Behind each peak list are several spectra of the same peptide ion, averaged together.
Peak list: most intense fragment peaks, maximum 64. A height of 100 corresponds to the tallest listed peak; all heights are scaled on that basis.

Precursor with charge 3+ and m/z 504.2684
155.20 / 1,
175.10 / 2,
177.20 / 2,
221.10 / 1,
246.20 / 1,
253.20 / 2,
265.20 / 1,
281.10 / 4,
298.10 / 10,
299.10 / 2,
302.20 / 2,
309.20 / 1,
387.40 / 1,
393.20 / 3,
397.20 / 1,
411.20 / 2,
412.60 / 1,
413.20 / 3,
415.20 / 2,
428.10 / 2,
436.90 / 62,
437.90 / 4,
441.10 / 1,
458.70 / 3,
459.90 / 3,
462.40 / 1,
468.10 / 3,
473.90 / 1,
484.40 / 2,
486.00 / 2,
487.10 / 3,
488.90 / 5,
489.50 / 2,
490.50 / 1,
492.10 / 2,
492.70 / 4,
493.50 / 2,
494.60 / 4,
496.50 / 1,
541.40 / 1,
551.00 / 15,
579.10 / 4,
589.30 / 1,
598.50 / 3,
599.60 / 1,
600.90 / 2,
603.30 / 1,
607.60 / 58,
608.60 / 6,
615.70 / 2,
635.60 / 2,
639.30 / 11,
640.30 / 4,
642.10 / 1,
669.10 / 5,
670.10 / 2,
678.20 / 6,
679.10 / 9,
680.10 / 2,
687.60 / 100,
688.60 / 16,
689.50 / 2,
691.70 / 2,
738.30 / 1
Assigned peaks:
175.10  y1
436.90  y8 2+
551.00  y10 2+
607.60  y11 2+
687.60  y12 2+
298.10  b2
639.30  b5
393.20  b3-H2O
640.30  b5 M+1
Interpretation: HC[+57.0215]ILDVSANAVRR (confident)
Mods: carbamidomethylation on C2
Elemental formula: C62H107N23O19S
Source protein: Disks large homolog 4 (Dlg4, P31016)
Location: 625-637
Residues whose order the peaks leave open: L4-D5, V6-R12

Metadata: The sample derives from Rattus norvegicus. Spectra were acquired by CID fragmentation. Fragment m/z values are accurate only to about 0.5.